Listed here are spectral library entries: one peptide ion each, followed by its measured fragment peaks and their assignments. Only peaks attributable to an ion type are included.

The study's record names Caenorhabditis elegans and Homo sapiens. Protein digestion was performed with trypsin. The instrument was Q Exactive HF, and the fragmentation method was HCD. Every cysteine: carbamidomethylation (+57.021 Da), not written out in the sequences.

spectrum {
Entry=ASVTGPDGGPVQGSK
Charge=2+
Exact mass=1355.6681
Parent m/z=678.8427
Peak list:
(101.071, 10.6) [imm. Q]
(127.086, 13.3) [int GP-CO]
(129.102, 48.2) [y1-H2O]
(130.086, 21.7) [y1-NH3]
(131.081, 13.7) [a2]
(147.113, 49.6) [y1]
(155.081, 19.1) [int GP]
(159.077, 40.7) [b2]
(159.113, 16.6) [int SV-CO]
(173.129, 12.1) [int VT-CO]
(183.112, 10.5) [int VT-H2O]
(185.091, 10.2) [int PD-CO]
(187.108, 13.1) [int SV]
(201.123, 33.6) [int VT]
(212.102, 12.3) [int GGP]
(213.088, 23.9) [int PD]
(234.145, 12.1) [y2]
(240.134, 81.5) [b3-H2O]
(258.145, 29.8) [b3]
(270.109, 14.7) [int GPD]
(291.165, 40.2) [y3]
(327.128, 12.9) [int GPDG]
(341.182, 14.4) [b4-H2O]
(359.191, 23.0) [b4]
(398.202, 12.0) [b5-H2O]
(402.200, 19.0) [y4-NH3]
(419.228, 32.0) [y4]
(462.231, 14.7) [y10-H2O++]
(471.238, 91.5) [y10++]
(499.750, 28.9) [y11++]
(550.270, 11.4) [y12++]
(615.350, 38.8) [y6]
(672.366, 19.9) [y7]
(729.389, 68.0) [y8]
(844.421, 29.2) [y9]
(941.467, 79.5) [y10]
(998.493, 100.0) [y11]
(1099.540, 45.6) [y12]
}
Reliability: secure

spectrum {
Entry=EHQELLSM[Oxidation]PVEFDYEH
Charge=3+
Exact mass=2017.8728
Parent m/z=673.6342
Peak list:
(156.077, 100.0) [y1]
(169.134, 75.7) [int PV-CO]
(183.113, 9.0) [int LS-H2O]
(197.128, 28.4) [int PV]
(201.124, 6.9) [int LS]
(215.140, 12.4) [int EL-CO]
(243.134, 25.2) [int EL]
(249.098, 28.6) [b2-H2O]
(267.109, 53.5) [b2]
(285.120, 21.2) [y2]
(326.171, 26.4) [int PVE]
(371.194, 12.0) [int QEL]
(374.137, 9.5) [int EFD-H2O]
(377.157, 12.7) [b3-H2O]
(392.145, 9.3) [int EFD]
(395.165, 20.8) [b3]
(410.204, 10.1) [b7-H2O++]
(448.183, 22.3) [y3]
(506.198, 25.8) [b4-H2O]
(518.221, 13.7) [y8++]
(524.210, 38.4) [b4]
(563.208, 20.8) [y4]
(588.265, 17.3) [int PVEFD]
(609.297, 9.6) [a5]
(619.282, 21.3) [b5-H2O]
(637.294, 60.5) [b5]
(710.278, 26.5) [y5]
(750.377, 26.6) [b6]
(819.404, 38.2) [b7-H2O]
(821.302, 15.1) [y6-H2O]
(837.408, 13.9) [b7]
(839.321, 35.4) [y6]
(938.392, 12.8) [y7]
(966.434, 11.7) [b8-H2O]
(984.440, 10.8) [b8]
(1035.444, 39.3) [y8]
}
Reliability: secure

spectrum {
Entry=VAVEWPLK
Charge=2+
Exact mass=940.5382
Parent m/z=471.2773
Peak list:
(70.066, 31.3) [imm. P]
(72.082, 100.0) [imm. V]
(84.045, 9.5) [imm. E-H2O]
(84.081, 13.6) [imm. K-NH3]
(86.097, 69.8) [imm. L/I]
(101.108, 2.9) [imm. K]
(102.056, 6.0) [imm. E]
(129.102, 14.7) [y1-H2O]
(130.087, 11.9) [y1-NH3]
(143.118, 45.0) [a2]
(147.113, 23.4) [y1]
(159.092, 12.4) [imm. W]
(171.113, 37.7) [b2]
(183.150, 9.5) [int PL-CO]
(201.124, 7.1) [int VE-CO]
(211.145, 7.5) [int PL]
(229.119, 6.2) [int VE]
(260.198, 5.4) [y2]
(300.157, 4.2) [int AVE]
(316.131, 2.4) [int EW]
(357.250, 48.3) [y3]
(415.201, 2.6) [int VEW]
(543.331, 16.0) [y4]
(654.366, 3.0) [y5-H2O]
(672.376, 6.4) [y5]
(771.445, 9.7) [y6]
(842.475, 8.6) [y7]
}
Reliability: secure

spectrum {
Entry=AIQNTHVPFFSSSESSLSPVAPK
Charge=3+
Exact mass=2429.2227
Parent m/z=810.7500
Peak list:
(169.097, 12.4) [int AP]
(169.134, 14.5) [int VP-CO]
(173.129, 12.0) [int SL-CO]
(183.113, 11.7) [int SL-H2O]
(185.129, 17.9) [b2]
(197.129, 18.2) [int VP]
(199.072, 18.0) [int SE-H2O]
(201.124, 23.7) [int SL]
(217.081, 20.1) [int SE]
(217.135, 11.5) [int PF-CO]
(226.155, 16.8) [y2-H2O]
(235.108, 25.4) [int FS]
(244.165, 100.0) [y2]
(245.128, 14.8) [int PF]
(268.166, 22.7) [int PVA]
(284.161, 17.2) [int SPV]
(315.203, 53.4) [y3]
(355.198, 17.9) [int SPVA]
(452.225, 11.4) [int NTHV]
(511.325, 63.2) [y5]
(598.359, 57.6) [y6]
(637.340, 12.2) [a6]
(665.338, 37.3) [b6]
(711.442, 27.3) [y7]
(736.409, 13.6) [a7]
(764.408, 89.3) [b7]
(798.475, 38.2) [y8]
(885.508, 66.6) [y9]
(1008.529, 35.0) [b9]
(1014.553, 23.4) [y10]
(1101.582, 20.3) [y11]
}
Reliability: secure